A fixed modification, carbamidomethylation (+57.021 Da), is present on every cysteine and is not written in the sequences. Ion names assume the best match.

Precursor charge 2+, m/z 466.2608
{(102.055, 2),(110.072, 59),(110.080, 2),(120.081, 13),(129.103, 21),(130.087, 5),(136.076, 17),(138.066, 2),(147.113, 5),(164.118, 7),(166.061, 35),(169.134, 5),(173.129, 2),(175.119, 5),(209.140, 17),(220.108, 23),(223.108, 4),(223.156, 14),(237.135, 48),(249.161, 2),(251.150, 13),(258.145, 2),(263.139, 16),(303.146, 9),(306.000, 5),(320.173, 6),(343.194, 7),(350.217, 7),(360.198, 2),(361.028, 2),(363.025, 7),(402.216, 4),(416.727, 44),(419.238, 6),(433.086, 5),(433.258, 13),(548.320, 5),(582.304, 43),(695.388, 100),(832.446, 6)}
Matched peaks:
263.14 → y2+ +PF
419.24 → y3+ +R
582.30 → y4+ +Y
695.39 → y5+ +L
832.45 → y6+ +H
416.73 → y6++
237.14 → b2+ +VH
350.22 → b3+ +L
402.22 → y3-NH3+
209.14 → a2+
223.16 → int(HL-CO)
251.15 → int(HL)
320.17 → int(YR)
433.26 → int(LYR)
110.07 → H immonium
120.08 → F immonium
136.08 → Y immonium
Best hit: VHLYRPF
How sure: high
PTMs: none; Backbone bonds with an ion: 5 of 6; Measured neutral mass: 930.507 Da; Stretches of unproven order: P6-F7

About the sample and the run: Organism(s): Clostridioides difficile 630. Sample details: strain: 630; material: spores; extract: total spore proteins, urea 8 M. Protein digestion was performed with trypsin. Instrument: Q Exactive HF (fragmentation by HCD).